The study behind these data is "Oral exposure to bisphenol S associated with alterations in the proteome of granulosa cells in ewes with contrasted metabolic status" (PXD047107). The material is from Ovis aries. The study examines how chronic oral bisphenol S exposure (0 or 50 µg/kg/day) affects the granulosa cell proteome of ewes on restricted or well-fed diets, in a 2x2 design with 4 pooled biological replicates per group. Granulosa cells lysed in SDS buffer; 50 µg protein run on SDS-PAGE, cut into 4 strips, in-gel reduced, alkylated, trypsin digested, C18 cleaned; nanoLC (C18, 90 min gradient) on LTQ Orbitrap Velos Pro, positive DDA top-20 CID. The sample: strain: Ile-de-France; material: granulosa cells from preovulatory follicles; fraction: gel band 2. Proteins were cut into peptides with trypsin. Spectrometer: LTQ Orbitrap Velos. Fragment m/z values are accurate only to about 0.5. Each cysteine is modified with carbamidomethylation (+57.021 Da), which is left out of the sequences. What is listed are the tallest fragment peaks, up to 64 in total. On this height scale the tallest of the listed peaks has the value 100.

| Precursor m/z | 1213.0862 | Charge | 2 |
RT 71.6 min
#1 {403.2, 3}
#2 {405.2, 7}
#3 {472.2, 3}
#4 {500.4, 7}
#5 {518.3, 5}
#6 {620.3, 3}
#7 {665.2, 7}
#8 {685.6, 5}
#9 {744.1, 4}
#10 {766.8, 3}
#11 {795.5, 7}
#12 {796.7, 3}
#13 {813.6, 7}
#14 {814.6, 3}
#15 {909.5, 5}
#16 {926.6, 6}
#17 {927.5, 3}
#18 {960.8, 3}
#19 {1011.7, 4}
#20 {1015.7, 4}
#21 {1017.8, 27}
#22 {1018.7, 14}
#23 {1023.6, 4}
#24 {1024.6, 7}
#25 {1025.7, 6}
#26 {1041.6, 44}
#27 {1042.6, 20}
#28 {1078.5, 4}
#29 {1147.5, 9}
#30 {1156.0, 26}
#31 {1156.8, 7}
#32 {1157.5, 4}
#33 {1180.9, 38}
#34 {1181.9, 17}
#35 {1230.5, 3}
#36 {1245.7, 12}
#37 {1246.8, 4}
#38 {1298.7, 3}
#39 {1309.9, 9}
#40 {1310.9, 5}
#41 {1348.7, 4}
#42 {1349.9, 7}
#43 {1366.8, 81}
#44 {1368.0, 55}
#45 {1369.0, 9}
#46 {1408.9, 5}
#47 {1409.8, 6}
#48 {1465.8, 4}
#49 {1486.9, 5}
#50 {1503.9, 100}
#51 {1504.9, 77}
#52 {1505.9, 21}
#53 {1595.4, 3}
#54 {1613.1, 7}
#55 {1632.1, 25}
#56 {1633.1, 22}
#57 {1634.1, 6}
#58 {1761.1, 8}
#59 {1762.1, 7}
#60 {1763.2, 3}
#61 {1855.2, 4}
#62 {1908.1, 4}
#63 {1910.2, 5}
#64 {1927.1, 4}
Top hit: N[Deamidated]CELFEKHGEYGFQNALIVR [highly likely]
Chemical formula: C108H161N29O33S
Calculated monoisotopic mass: 2424.1532 Da
Precursor error: +1.9 ppm
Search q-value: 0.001
Neutral mass: 2424.158 Da
Order not fixed by the main ion series: C2-E3, N15-R20
Identified fragments: {"y13": 1503.9, "y12": 1366.8, "y13 isotope": 1504.9, "y12 isotope": 1368.0, "b8-H2O": 1041.6, "y10": 1180.9, "y9": 1017.8, "y19++": 1156.0, "y14": 1632.1, "y14 isotope": 1633.1, "y10 isotope": 1181.9, "y9 isotope": 1018.7, "b10": 1245.7, "y11": 1309.9, "y15": 1761.1, "y15 isotope": 1762.1, "b5": 665.2, "y7": 813.6, "y12-NH3": 1349.9, "b3": 405.2, "y6": 685.6, "y13-NH3": 1486.9, "y11 isotope": 1310.9, "b11": 1408.9, "b4": 518.3, "b10 isotope": 1246.8, "y16": 1908.1, "b12": 1465.8, "y7 isotope": 814.6, "y8": 960.8}